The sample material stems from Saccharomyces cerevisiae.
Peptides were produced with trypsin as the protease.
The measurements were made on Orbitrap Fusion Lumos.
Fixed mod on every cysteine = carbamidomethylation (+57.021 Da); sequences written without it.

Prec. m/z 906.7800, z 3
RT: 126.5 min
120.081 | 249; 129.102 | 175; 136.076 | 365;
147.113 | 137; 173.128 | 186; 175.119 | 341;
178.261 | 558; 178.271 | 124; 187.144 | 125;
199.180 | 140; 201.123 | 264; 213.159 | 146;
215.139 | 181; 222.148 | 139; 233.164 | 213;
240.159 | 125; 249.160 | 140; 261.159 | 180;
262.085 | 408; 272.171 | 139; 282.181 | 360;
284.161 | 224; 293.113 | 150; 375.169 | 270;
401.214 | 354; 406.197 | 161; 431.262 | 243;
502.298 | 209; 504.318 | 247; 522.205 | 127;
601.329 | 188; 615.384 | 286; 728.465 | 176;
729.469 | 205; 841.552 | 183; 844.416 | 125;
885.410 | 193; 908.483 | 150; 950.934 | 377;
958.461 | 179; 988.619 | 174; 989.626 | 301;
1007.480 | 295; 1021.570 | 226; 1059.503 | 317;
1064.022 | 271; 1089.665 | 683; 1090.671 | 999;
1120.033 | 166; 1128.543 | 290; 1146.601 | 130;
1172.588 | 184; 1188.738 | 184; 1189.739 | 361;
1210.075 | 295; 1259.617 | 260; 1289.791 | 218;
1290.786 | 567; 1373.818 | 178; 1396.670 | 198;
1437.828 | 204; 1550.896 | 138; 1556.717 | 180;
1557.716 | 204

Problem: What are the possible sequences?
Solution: VSLYELLMNVCHSLTNNESLPER (confident, 99%)

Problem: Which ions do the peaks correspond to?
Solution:
136.08: Y immonium
175.12: y1
282.18: b3-18
401.21: y3
406.20: LYE internal
601.33: y5
844.42: y7
885.41: y15^2
950.93: y16^2
958.46: y8
1007.48: y17^2
1059.50: y9
1064.02: y18^2
1120.03: y19-17^2
1128.54: y19^2
1172.59: y10
1210.08: y20^2
1259.62: y11
1396.67: y12
1556.72: y13
1557.72: y13 iso1

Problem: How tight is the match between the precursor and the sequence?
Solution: Since the calculated m/z is 906.7790, the error works out to +1.1 ppm.

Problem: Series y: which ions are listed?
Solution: y1, y3, y5, y7, y8, y9, y10, y11, y12, y13, y15, y16, y17, y18, y19 and y20.